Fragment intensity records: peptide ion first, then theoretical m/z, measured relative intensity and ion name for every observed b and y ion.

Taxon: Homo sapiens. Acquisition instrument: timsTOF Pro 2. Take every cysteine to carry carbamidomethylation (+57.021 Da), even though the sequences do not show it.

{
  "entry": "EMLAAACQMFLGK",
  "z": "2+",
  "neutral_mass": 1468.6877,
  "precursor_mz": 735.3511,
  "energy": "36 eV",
  "mz_array": [1209.612,1096.528,1025.491,954.454,883.416,595.327,464.287,445.212,374.174,261.090],
  "intensity_array": [100,51,26,95,28,26,67,62,28,62],
  "annotation": ["y11","y10","y9","y8","y7","y5","y4","b4","b3","b2"]
}

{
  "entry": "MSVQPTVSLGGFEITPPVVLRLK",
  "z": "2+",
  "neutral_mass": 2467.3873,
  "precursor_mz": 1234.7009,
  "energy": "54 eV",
  "mz_array": [1638.994,1547.777,1525.910,1411.867,1264.799,1204.603,1022.672,1000.513,943.492,921.624,824.572,743.376,543.260,446.207,318.148],
  "intensity_array": [12,12,54,39,27,30,26,65,33,30,28,100,26,54,34],
  "annotation": ["y15","b15","y14","y12","y11","b12","y9","b10","b9","y8","y7","b7","b5","b4","b3"]
}

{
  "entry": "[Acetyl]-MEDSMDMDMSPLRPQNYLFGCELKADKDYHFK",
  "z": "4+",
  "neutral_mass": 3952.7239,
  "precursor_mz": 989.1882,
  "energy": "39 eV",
  "mz_array": [1215.367,1187.070,1128.335,935.961,751.227,636.200,632.838,594.303,576.296,505.160,418.128,303.101,294.181],
  "intensity_array": [58,52,28,71,68,58,27,48,13,100,28,28,91],
  "annotation": ["b10","y19++","b9","y15++","b6","b5","y10++","y4","y9++","b4","b3","b2","y2"]
}